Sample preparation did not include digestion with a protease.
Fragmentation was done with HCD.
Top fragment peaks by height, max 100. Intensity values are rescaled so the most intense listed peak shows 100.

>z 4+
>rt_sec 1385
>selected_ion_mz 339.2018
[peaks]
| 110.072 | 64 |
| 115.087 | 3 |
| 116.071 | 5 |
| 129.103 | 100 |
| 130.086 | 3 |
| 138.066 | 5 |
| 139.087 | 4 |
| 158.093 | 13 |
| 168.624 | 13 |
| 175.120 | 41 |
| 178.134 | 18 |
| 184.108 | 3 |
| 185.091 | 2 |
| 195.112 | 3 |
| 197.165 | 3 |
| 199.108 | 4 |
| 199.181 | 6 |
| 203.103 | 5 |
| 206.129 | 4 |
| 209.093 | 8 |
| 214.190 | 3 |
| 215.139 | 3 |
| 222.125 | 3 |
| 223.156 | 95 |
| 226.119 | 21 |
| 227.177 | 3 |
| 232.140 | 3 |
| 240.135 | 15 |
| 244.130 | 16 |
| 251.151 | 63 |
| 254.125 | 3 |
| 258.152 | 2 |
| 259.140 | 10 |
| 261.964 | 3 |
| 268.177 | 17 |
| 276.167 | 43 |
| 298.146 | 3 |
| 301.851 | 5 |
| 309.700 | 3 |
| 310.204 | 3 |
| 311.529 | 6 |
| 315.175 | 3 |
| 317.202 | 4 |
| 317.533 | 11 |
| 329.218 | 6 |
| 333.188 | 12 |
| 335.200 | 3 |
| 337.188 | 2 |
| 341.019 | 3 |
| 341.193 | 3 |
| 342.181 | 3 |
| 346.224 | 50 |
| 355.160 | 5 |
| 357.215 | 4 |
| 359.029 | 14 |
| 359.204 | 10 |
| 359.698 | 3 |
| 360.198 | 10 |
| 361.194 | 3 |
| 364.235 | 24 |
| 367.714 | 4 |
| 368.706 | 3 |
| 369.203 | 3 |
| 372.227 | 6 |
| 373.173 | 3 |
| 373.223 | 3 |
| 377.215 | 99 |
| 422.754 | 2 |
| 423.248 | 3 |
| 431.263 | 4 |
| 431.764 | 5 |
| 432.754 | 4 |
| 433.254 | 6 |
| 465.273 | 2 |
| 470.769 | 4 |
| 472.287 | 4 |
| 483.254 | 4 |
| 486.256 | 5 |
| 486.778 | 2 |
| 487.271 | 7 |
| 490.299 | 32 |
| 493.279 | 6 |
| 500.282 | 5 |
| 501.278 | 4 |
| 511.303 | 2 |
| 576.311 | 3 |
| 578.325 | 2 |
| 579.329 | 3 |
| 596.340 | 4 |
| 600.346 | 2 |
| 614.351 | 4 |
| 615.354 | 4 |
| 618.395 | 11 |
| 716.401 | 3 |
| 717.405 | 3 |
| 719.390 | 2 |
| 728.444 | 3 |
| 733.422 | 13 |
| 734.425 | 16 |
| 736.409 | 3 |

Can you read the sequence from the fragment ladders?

The precursor is at m/z 339.2018, its charge is 4+, and its neutral mass is 1352.778 Da.

The y ladder begins at 19.018 (water plus a proton) and is read from the C-terminus:
y1 175.120: +156.102 = R
y2 276.167: +101.047 = T
y3 377.215: +101.048 = T
y4 490.299: +113.084 = L/I
y5 618.395: +128.096 = K
y6 733.422: +115.027 = D
Delta mass, final y ion to intact peptide (MH+): 620.36 = a gap (residues unknown)

We read the b series from the N-terminus, starting from a proton (1.007):
b2 251.151: +250.144 = a gap consistent with H + L/I
b3 364.235: +113.084 = L/I
b4 493.279: +129.044 = E

Between the cleavages of b 493.279 and y 733.422, by the precursor mass: 128.09 = K

From these steps alone: [gap 250.144]LEKDKLTTR. Any L could be I.

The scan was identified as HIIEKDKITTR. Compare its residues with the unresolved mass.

HI weighs 250.143, for the gap of 250.144.
Its calculated mass is 1352.778 Da, and the precursor gives 1352.778.

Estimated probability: 99%
Annotation: {"110.072": "H immonium", "158.093": "y1-NH3", "175.120": "y1", "185.091": "internal TT-H2O", "199.181": "internal II-CO", "203.103": "internal TT", "215.139": "internal IT", "223.156": "a2", "227.177": "internal II", "244.130": "internal KD", "251.151": "b2", "259.140": "y2-NH3", "276.167": "y2", "309.700": "y5^2+", "346.224": "b3-H2O", "355.160": "internal EKD-H2O", "357.215": "internal DKI", "359.204": "y3-H2O", "359.698": "b6-H2O^2+", "364.235": "b3", "368.706": "b6^2+", "372.227": "internal KDK", "373.173": "internal EKD", "377.215": "y3", "422.754": "y7-NH3^2+", "431.263": "y7^2+", "432.754": "b7^2+", "472.287": "y4-H2O", "486.256": "internal IEKD", "486.778": "y8-H2O^2+", "487.271": "y8-NH3^2+", "490.299": "y4", "493.279": "b4", "618.395": "y5", "716.401": "y6-NH3", "733.422": "y6"}